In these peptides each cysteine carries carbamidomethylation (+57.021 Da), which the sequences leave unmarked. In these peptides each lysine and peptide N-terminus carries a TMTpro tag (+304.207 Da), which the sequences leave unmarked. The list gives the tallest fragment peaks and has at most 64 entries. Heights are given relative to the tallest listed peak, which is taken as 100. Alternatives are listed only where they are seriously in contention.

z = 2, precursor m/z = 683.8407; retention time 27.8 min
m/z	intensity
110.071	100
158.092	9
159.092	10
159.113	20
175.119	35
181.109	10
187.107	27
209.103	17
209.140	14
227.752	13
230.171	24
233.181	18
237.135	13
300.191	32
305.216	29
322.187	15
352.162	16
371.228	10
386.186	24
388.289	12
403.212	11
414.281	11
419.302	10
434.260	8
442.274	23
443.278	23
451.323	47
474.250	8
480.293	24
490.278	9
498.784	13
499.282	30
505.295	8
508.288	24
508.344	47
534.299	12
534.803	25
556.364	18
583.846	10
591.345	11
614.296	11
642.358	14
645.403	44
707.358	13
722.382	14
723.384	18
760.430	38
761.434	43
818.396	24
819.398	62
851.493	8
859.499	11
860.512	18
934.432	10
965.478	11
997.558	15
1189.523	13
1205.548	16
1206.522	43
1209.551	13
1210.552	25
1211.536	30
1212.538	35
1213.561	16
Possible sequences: {"EDGTWAPMR": "good"}
Molecular formula: C53[13C]7H92N14[15N]2O18S; Monoisotopic mass: 1365.6672 Da; Matched intensity: 13%; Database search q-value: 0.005; Source protein: E3 SUMO-protein ligase PIAS1 (PIAS1, O75925); Position in protein: 409-417; Species: Homo sapiens; Precursor neutral mass: 1365.667 Da
Explained peaks: [(158.092, "y1-NH3"), (159.092, "W immonium"), (175.119, "y1"), (305.216, "tag ion"), (386.186, "y3-NH3"), (403.212, "y3"), (434.260, "b1"), (474.250, "y4"), (707.358, "b4"), (818.396, "y7")]

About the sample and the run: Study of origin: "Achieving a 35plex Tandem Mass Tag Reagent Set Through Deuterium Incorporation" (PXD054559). Origin (species): Homo sapiens. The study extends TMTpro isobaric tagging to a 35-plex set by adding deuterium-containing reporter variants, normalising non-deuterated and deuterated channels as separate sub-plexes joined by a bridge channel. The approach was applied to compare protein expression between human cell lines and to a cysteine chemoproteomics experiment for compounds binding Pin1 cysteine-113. Sample details: material: cells. The digesting enzyme was trypsin. Fragmentation = HCD.